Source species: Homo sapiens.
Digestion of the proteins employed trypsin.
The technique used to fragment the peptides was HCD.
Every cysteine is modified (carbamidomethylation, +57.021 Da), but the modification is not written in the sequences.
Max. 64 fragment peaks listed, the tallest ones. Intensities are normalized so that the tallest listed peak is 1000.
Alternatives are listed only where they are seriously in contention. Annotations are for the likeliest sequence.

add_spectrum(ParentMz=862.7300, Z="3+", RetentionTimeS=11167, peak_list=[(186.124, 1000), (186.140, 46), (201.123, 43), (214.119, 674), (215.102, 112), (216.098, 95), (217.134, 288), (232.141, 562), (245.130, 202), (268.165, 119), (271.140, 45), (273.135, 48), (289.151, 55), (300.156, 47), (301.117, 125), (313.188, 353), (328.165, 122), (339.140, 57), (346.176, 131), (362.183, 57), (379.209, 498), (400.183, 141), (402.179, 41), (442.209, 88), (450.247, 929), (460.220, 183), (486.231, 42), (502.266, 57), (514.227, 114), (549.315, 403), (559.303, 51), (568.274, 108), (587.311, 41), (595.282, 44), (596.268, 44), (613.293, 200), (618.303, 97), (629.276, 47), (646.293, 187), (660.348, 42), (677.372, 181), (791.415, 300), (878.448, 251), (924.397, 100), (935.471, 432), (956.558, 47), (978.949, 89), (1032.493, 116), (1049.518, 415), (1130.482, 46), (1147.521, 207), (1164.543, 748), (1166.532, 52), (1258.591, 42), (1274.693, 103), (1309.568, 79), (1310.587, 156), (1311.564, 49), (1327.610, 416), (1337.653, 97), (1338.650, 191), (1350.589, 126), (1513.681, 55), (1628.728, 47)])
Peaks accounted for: 232.141 is y2+, 379.209 is y3+, 450.247 is y4+, 549.315 is y5+, 677.372 is y6+, 791.415 is y7+, 878.448 is y8+, 935.471 is y9+, 1049.518 is y10+, 1164.543 is y11+, 1327.610 is y12+, 1513.681 is y13+, 214.119 is b2+, 313.188 is b3+, 613.293 is b6+, 1258.591 is b11+, 362.183 is y3-NH3+, 660.348 is y6-NH3+, 1032.493 is y10-NH3+, 1147.521 is y11-NH3+, 1310.587 is y12-NH3+, 595.282 is b6-H2O+, 596.268 is b6-NH3+, 186.124 is a2+, 215.102 is int. VD, 216.098 is int. TN, 217.134 is int. PF-CO, 245.130 is int. PF, 301.117 is int. DGQ, 328.165 is int. PFT-H2O, 346.176 is int. PFT, 400.183 is int. VDGQ, 402.179 is int. TNW, 460.220 is int. PFTN
Likeliest peptide: NVVDGQPFTNWYDNGSNQVAFGR picked at isotope +1
Assignment confidence: 70%
Other candidates: NVVDGQPFTN[Deamidated]WYDNGSNQVAFGR 20%
Measured neutral mass: 2585.168 Da (M+1 peak)